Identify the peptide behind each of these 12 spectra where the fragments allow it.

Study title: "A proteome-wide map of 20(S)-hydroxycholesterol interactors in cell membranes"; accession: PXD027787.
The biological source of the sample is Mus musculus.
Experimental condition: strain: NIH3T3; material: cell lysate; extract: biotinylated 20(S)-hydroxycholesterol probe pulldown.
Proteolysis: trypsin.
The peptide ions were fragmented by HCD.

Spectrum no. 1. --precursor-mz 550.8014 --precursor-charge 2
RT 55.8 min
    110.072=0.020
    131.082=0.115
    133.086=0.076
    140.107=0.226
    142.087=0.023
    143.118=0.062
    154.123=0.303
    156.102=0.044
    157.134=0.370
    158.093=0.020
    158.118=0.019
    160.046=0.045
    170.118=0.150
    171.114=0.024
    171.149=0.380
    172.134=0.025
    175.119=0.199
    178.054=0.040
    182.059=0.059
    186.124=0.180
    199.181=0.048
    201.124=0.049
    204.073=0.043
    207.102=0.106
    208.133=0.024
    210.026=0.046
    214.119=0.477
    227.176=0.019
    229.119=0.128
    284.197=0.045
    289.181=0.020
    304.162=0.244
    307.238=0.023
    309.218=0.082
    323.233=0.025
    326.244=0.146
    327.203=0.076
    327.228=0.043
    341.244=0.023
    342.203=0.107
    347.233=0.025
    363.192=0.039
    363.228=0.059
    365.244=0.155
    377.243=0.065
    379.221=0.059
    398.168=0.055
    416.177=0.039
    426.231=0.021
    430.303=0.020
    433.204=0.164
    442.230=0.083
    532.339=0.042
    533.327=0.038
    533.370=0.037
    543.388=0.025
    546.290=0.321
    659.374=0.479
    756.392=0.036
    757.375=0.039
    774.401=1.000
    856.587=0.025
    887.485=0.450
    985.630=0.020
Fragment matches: y1 +R at 175.119 | y2 +E at 304.162 | y3 +E at 433.204 | y4 +I at 546.290 | y5 +L at 659.374 | y6 +D at 774.401 | y7 +I at 887.485 | b2 +(carb)-GI at 214.119 | b3 +I at 327.203 | b4 +D at 442.230 | y1-NH3 at 158.093 | y3-NH3 at 416.177 | y6-H2O at 756.392 | y6-NH3 at 757.375 | a2 at 186.124 | int(II-CO) at 199.181 | int(ID-CO) at 201.124 | int(II) at 227.176 | int(ID) at 229.119 | int(IID) at 342.203
Best hit: (carb)-GIIDLIEER
Reliability: 85%
Could also be: n/a
Modified residues: carbamylation on the N-terminus; Theoretical neutral mass: 1099.5873 Da; Explained intensity: 56%; Protein's organism: Mus musculus

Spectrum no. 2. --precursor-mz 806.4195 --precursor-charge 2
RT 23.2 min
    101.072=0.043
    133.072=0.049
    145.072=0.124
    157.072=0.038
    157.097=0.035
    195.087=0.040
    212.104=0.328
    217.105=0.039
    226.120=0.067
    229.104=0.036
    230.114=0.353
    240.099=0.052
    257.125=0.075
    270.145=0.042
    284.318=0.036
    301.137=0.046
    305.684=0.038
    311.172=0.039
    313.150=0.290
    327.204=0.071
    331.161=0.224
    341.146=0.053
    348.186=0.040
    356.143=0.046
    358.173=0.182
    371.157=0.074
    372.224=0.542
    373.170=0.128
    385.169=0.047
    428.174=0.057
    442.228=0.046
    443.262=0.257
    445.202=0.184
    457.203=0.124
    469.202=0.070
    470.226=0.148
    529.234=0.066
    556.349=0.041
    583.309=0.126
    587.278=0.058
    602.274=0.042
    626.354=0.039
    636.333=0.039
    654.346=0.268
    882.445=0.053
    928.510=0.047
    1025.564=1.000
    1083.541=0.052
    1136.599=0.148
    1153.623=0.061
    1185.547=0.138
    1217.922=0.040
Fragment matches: y3 +PQK at 372.224 | y4 +A at 443.262 | y5 +I at 556.349 | y9 at 928.510 | y10 +P at 1025.564 | y11 +Q at 1153.623 | b2 +(carb)-SV at 230.114 | b3 +T at 331.161 | b5 +QQ at 587.278 | y11-NH3 at 1136.599 | b2-H2O at 212.104 | b3-H2O at 313.150 | int(QP) at 226.120 | int(QQ) at 257.125 | int(TQQ) at 358.173 | int(PGSE) at 371.157 | int(GSEV) at 373.170 | int(PGSEV) at 470.226 | int(PGSEVI) at 583.309 | immonium Q at 101.072
Best hit: (carb)-SVTQQPGSEVIAPQK
Reliability: 90%
Could also be: n/a
Modified residues: carbamylation on the N-terminus; Theoretical neutral mass: 1610.8264 Da; Explained intensity: 67%; Protein's organism: Mus musculus

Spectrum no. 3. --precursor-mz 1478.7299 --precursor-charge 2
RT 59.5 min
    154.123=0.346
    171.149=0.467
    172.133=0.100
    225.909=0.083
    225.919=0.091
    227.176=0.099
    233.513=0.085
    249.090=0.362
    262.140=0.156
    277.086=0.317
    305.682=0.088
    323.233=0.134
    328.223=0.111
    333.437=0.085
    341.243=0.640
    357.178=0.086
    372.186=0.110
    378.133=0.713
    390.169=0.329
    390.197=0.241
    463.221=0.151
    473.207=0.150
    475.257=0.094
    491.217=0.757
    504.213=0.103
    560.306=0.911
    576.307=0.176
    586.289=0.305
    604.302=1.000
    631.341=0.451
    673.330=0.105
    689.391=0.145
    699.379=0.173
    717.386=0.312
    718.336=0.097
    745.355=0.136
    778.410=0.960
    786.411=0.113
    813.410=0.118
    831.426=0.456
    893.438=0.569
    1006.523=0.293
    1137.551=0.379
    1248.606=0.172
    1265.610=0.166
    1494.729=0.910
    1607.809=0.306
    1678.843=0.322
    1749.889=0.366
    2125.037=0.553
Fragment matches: y2 +DK at 262.140 | y3 +Q at 390.197 | y5 +GL at 560.306 | y6 +A at 631.341 | y7 +F at 778.410 | y8 +D at 893.438 | y9 +L at 1006.523 | y10 +M at 1137.551 | y11 +Q at 1265.610 | y13 +TQ at 1494.729 | y14 +I at 1607.809 | y15 +A at 1678.843 | y16 +A at 1749.889 | y19 +PDY at 2125.037 | b2 +LL at 227.176 | b3 +T at 328.223 | b4 +M(ox) at 475.257 | b5 +E at 604.302 | b6 +I at 717.386 | b7 +N at 831.426 | y3-H2O at 372.186 | y11-NH3 at 1248.606 | b5-H2O at 586.289 | b6-H2O at 699.379 | b7-H2O at 813.410 | a5 at 576.307 | a6 at 689.391 | int(TM(ox)) at 249.090 | int(M(ox)E) at 277.086 | int(EIN) at 357.178 | int(TM(ox)E) at 378.133 | int(M(ox)EI) at 390.169 | int(LTM(ox)E) at 491.217 | int(M(ox)EIN) at 504.213
Best hit: LLTM(ox)EINPDYAAITQQMLDFAGLQDK isolated at M+1
Reliability: 99%
Could also be: n/a
Modified residues: oxidation on M4; Theoretical neutral mass: 2954.4405 Da; Explained intensity: 81%; Protein's organism: Mus musculus

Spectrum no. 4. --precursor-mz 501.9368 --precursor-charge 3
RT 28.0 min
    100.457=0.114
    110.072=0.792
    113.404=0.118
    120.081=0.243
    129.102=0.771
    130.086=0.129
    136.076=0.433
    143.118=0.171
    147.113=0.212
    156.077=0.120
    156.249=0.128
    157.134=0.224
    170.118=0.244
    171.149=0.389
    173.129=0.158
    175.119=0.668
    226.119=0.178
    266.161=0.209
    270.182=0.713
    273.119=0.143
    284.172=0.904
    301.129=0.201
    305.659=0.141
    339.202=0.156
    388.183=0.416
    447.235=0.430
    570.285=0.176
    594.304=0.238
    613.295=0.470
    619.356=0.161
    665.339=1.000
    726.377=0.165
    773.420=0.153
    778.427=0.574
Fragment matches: y1 +K at 147.113 | y2 +H at 284.172 | y3 +Y at 447.235 | y4 +F at 594.304 | y5 +A at 665.339 | y6 +I at 778.427 | b3 +(carb)-SKE at 388.183 | b5 +PQ at 613.295 | b6 +L at 726.377 | y1-H2O at 129.102 | y1-NH3 at 130.086 | y2-H2O at 266.161 | int(PQ) at 226.119 | int(YH) at 301.129 | int(PQL) at 339.202 | immonium H at 110.072 | immonium F at 120.081 | immonium Y at 136.076
Best hit: (carb)-SKEPQLIAFYHK
Reliability: 85%
Could also be: n/a
Modified residues: carbamylation on the N-terminus; Theoretical neutral mass: 1502.7882 Da; Explained intensity: 66%; Protein's organism: Mus musculus

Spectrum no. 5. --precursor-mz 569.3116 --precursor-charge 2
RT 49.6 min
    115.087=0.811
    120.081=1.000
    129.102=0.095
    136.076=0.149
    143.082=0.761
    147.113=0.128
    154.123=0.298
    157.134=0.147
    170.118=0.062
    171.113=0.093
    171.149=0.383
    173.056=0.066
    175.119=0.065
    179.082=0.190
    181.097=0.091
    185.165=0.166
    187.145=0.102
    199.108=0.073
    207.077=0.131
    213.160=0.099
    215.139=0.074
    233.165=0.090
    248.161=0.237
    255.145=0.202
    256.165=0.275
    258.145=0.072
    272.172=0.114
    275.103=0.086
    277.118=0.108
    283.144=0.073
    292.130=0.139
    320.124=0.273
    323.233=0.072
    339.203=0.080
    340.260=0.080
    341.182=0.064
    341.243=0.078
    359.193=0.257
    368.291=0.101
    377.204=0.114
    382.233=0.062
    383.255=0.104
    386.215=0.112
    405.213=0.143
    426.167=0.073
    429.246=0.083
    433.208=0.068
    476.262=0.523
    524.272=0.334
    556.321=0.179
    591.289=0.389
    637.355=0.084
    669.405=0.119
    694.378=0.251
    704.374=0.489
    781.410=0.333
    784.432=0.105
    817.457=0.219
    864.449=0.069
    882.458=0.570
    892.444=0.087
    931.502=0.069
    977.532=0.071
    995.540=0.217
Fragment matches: y1 +K at 147.113 | y2 +T at 248.161 | y3 +E at 377.204 | y4 +F at 524.272 | y5 +I at 637.355 | y6 +G at 694.378 | y7 +S at 781.410 | y8 +T at 882.458 | y9 +L at 995.540 | b1 +(carb)-V at 143.082 | b2 +L at 256.165 | y1-H2O at 129.102 | y3-H2O at 359.193 | y8-H2O at 864.449 | y9-H2O at 977.532 | b3-H2O at 339.203 | a1 at 115.087 | int(GI) at 171.113 | int(LT-CO) at 187.145 | int(LT) at 215.139 | int(SGI) at 258.145 | int(FE) at 277.118 | int(SGIF) at 405.213 | immonium F at 120.081
Best hit: (carb)-VLTSGIFETK
Reliability: 85%
Could also be: n/a
Modified residues: carbamylation on the N-terminus; Theoretical neutral mass: 1136.6077 Da; Explained intensity: 51%; Protein's organism: Mus musculus

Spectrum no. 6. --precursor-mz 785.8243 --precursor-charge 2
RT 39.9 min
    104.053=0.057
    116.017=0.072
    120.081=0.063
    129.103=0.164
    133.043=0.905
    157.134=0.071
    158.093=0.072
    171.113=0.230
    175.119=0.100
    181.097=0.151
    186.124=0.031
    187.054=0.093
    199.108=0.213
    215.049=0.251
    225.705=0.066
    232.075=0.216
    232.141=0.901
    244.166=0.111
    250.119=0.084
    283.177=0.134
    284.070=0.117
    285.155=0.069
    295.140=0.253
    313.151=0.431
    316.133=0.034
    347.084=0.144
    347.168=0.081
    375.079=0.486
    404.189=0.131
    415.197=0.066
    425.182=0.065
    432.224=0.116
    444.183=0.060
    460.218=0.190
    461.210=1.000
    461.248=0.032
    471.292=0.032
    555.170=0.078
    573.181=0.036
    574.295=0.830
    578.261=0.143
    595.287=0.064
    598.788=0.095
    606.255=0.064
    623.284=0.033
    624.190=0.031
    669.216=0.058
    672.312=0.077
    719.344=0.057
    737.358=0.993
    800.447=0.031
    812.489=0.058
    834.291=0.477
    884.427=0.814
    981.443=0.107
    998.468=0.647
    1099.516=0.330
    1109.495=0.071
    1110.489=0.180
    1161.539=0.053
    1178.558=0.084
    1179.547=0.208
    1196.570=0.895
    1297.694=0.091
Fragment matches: y1 +R at 175.119 | y2 +G at 232.141 | y3 +D at 347.168 | y4 +G at 404.189 | y5 +G at 461.210 | y6 +L at 574.295 | y7 +Y at 737.358 | y8 +F at 884.427 | y9 +N at 998.468 | y10 +T at 1099.516 | y11 +P at 1196.570 | y11(2+) at 598.788 | b2 +C(pyrocam)A at 215.049 | b3 +C(cam) at 375.079 | b5 +PT at 573.181 | b7 +NF at 834.291 | y1-NH3 at 158.093 | y5-NH3 at 444.183 | y7-H2O at 719.344 | y9-NH3 at 981.443 | y11-H2O at 1178.558 | y11-NH3 at 1179.547 | b5-H2O at 555.170 | b6-H2O at 669.216 | a1 at 116.017 | a2 at 187.054 | a3 at 347.084 | int(LG) at 171.113 | int(PT-H2O) at 181.097 | int(PT) at 199.108 | int(AC(cam)) at 232.075 | int(PTN-H2O) at 295.140 | int(PTN) at 313.151 | int(NFY) at 425.182 | int(PTNF) at 460.218 | int(PTNFY) at 623.284 | immonium F at 120.081 | immonium C(cam) at 133.043
Best hit: C(pyrocam)AC(cam)PTNFYLGGDGR
Reliability: 75%
Could also be: n/a

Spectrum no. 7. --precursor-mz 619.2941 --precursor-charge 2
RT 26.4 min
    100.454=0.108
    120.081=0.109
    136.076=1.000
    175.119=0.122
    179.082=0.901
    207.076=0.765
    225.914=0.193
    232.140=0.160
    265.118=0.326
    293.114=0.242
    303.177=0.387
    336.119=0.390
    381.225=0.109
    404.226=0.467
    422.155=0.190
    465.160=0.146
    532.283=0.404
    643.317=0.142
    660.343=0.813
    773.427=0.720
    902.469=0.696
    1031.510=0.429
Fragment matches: y1 +R at 175.119 | y2 +G at 232.140 | y3 +A at 303.177 | y4 +T at 404.226 | y5 +Q at 532.283 | y6 +Q at 660.343 | y7 +L at 773.427 | y8 +E at 902.469 | y9 +E at 1031.510 | b1 +(carb)-Y at 207.076 | b2 +E at 336.119 | b3 +E at 465.160 | y6-NH3 at 643.317 | a1 at 179.082 | immonium Y at 136.076
Best hit: (carb)-YEELQQTAGR
Reliability: 85%
Could also be: n/a
Modified residues: carbamylation on the N-terminus; Theoretical neutral mass: 1236.5735 Da; Explained intensity: 86%

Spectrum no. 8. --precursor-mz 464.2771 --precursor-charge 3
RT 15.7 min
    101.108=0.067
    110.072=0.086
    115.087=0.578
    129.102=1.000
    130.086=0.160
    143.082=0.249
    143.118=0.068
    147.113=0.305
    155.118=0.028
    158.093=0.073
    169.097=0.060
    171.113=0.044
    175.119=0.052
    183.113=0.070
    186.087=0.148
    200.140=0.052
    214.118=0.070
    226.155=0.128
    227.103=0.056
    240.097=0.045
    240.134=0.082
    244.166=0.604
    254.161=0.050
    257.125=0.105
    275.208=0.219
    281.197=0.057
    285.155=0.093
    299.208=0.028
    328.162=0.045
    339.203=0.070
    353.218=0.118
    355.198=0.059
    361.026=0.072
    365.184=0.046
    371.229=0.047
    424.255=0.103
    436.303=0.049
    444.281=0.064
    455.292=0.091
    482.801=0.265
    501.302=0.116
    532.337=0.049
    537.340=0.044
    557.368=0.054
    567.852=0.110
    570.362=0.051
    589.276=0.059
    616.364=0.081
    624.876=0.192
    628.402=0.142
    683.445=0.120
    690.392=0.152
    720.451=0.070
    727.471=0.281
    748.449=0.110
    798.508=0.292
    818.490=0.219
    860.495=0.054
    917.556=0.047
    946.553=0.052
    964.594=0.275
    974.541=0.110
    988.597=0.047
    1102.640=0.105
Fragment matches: y1 +K at 147.113 | y2 +K at 275.208 | y4 +PE at 501.302 | y8 at 964.594 | y8(2+) at 482.801 | y9(2+) +V at 532.337 | y10(2+) +A at 567.852 | y11(2+) +N at 624.876 | b1 +(carb)-V at 143.082 | b2 +N at 257.125 | b3 +A at 328.162 | y1-H2O at 129.102 | y1-NH3 at 130.086 | y11-NH3(2+) at 616.364 | b2-NH3 at 240.097 | a1 at 115.087 | int(NAV) at 285.155 | int(PEK) at 355.198 | int(PRPIPE) at 690.392 | immonium K at 101.108
Best hit: (carb)-VNAVPRPIPEKK
Reliability: 85%
Could also be: n/a
Modified residues: carbamylation on the N-terminus; Theoretical neutral mass: 1389.8092 Da; Explained intensity: 49%; Protein's organism: Mus musculus

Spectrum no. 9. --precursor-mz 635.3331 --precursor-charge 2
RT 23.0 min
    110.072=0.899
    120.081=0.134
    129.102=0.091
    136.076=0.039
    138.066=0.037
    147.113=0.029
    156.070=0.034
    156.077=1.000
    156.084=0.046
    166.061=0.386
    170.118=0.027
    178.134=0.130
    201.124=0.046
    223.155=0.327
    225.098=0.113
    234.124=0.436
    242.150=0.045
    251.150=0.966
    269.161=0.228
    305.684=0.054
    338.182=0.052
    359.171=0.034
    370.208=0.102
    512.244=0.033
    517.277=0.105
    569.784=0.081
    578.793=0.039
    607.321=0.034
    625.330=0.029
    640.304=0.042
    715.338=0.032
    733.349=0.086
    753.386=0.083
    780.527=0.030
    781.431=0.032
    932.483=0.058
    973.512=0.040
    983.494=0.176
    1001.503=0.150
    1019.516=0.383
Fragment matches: y1 +H at 156.077 | y2 +L at 269.161 | y3 +T at 370.208 | y4 +F at 517.277 | y8 at 932.483 | y9 +S at 1019.516 | y10(2+) +H at 578.793 | b2 +LH at 251.150 | b3 +S at 338.182 | b5 +SS at 512.244 | b6 +L at 625.330 | b7 +Q at 753.386 | b9 +FT at 1001.503 | y1-H2O at 138.066 | y10-H2O(2+) at 569.784 | b6-H2O at 607.321 | b9-H2O at 983.494 | a2 at 223.155 | a9 at 973.512 | int(SL) at 201.124 | int(HS) at 225.098 | int(LQ) at 242.150 | immonium H at 110.072 | immonium F at 120.081
Best hit: LHSSSLQFTLH
Reliability: 99%
Could also be: n/a
Modified residues: none; Theoretical neutral mass: 1268.6513 Da; Explained intensity: 77%; Protein's organism: Mus musculus

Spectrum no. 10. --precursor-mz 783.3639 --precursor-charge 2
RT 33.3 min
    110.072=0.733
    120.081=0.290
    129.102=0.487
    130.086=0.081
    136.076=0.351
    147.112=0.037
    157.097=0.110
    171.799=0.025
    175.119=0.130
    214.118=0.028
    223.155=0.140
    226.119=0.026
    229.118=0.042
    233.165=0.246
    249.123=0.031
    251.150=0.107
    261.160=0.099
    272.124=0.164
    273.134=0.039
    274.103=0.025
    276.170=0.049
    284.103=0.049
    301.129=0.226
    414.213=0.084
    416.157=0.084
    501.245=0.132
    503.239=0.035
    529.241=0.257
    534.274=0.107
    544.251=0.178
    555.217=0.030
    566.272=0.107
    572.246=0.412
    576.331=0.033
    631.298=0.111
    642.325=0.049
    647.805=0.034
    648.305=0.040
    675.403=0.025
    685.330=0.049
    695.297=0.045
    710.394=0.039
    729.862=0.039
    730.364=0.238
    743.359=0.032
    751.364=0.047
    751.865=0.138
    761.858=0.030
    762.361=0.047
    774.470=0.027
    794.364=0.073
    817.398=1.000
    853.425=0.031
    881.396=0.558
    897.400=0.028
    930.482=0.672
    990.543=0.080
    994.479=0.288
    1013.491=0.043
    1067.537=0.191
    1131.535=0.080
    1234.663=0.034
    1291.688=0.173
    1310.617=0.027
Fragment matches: y1 +R at 175.119 | y5 at 695.297 | y6 +V at 794.364 | y7 +S at 881.396 | y8 +I at 994.479 | y9 +H at 1131.535 | y9(2+) at 566.272 | y10(2+) +Y at 647.805 | b1 +(carb)-L at 157.097 | b2 +D at 272.124 | b4 +YH at 572.246 | b5 +I at 685.330 | y4-CH4SO at 503.239 | y5-CH4SO at 631.298 | y6-CH4SO at 730.364 | y7-CH4SO at 817.398 | y8-CH4SO at 930.482 | y9-CH4SO at 1067.537 | y9-CH4SO(2+) at 534.274 | b7-H2O at 853.425 | a1 at 129.102 | a4 at 544.251 | prec-CH4SO(2+) at 751.364 | int(YHI) at 414.213 | int(DYH) at 416.157 | int(YHIS) at 501.245 | int(DYHI) at 529.241 | immonium H at 110.072 | immonium Y at 136.076 | y10(2+) 13C at 648.305
Best hit: (carb)-LDYHISVQNM(ox)MR
Reliability: 55%
Could also be: (carb)-LDYHISVQNMM(ox)R (confidence 30%)
The peaks do not settle the modification site.
Protein's organism: Mus musculus

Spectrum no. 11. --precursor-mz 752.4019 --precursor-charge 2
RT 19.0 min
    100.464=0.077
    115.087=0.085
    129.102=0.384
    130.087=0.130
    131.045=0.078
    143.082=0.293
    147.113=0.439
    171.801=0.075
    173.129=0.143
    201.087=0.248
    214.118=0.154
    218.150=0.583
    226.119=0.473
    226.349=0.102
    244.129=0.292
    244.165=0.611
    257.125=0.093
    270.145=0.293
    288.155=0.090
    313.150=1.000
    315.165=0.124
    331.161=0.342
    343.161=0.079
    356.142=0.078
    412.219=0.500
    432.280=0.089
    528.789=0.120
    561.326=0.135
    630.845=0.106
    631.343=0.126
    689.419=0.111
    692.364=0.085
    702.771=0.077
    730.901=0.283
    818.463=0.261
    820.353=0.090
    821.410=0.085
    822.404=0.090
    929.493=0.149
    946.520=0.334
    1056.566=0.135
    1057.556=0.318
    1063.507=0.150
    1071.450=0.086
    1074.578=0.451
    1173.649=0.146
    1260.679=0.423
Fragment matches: y1 +K at 147.113 | y2 +A at 218.150 | y4 +TI at 432.280 | y5 +E at 561.326 | y6 +K at 689.419 | y7 +E at 818.463 | y8 +Q at 946.520 | y9 +Q at 1074.578 | y10 +V at 1173.649 | y11 +S at 1260.679 | y11(2+) at 630.845 | b1 +(carb)-S at 131.045 | b2 +I at 244.129 | b3 +S at 331.161 | y1-H2O at 129.102 | y1-NH3 at 130.087 | y8-NH3 at 929.493 | y9-H2O at 1056.566 | y9-NH3 at 1057.556 | y9-H2O(2+) at 528.789 | b2-H2O at 226.119 | b3-H2O at 313.150 | b4-H2O at 412.219 | int(QQ) at 257.125 | int(SVQ) at 315.165 | y11(2+) 13C at 631.343
Best hit: (carb)-SISVQQEKETIAK
Reliability: 90%
Could also be: n/a
Modified residues: carbamylation on the N-terminus; Theoretical neutral mass: 1502.7940 Da; Explained intensity: 69%; Protein's organism: Mus musculus

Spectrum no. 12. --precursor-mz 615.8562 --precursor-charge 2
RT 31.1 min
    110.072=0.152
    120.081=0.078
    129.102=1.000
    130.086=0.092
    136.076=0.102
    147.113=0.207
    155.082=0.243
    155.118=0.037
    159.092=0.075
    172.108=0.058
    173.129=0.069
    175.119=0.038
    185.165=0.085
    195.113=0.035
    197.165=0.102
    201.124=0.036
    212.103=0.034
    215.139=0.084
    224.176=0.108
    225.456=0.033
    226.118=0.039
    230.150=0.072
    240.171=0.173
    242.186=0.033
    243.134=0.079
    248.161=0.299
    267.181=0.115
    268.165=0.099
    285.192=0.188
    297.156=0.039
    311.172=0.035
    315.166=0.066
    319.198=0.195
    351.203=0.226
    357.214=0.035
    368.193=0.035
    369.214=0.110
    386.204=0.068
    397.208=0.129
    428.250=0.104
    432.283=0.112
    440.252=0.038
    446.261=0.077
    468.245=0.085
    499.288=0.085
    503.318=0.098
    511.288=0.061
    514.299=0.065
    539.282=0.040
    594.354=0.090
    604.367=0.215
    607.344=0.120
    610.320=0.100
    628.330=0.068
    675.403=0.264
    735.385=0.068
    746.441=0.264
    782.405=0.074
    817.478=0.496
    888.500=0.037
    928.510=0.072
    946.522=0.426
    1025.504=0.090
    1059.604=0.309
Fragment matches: y1 +K at 147.113 | y2 +T at 248.161 | y3 +A at 319.198 | y4 +L at 432.283 | y5 +A at 503.318 | y6 +T at 604.367 | y7 +A at 675.403 | y8 +A at 746.441 | y9 +A at 817.478 | y10 +E at 946.522 | y11 +L at 1059.604 | b1 +(carb)-K at 172.108 | b2 +L at 285.192 | y1-H2O at 129.102 | y1-NH3 at 130.086 | y2-H2O at 230.150 | y10-H2O at 928.510 | b2-H2O at 267.181 | b2-NH3 at 268.165 | b3-NH3 at 397.208 | b4-NH3 at 468.245 | b5-NH3 at 539.282 | b6-NH3 at 610.320 | b8-NH3 at 782.405 | prec-NH3(2+) at 607.344 | int(LE-CO) at 215.139 | int(LE) at 243.134 | int(AAAT) at 315.166 | int(ATAL) at 357.214
Best hit: (carb)-KLEAAATALATK
Reliability: 90%
Could also be: n/a
Modified residues: carbamylation on the N-terminus; Theoretical neutral mass: 1229.6980 Da; Explained intensity: 66%; Protein's organism: Mus musculus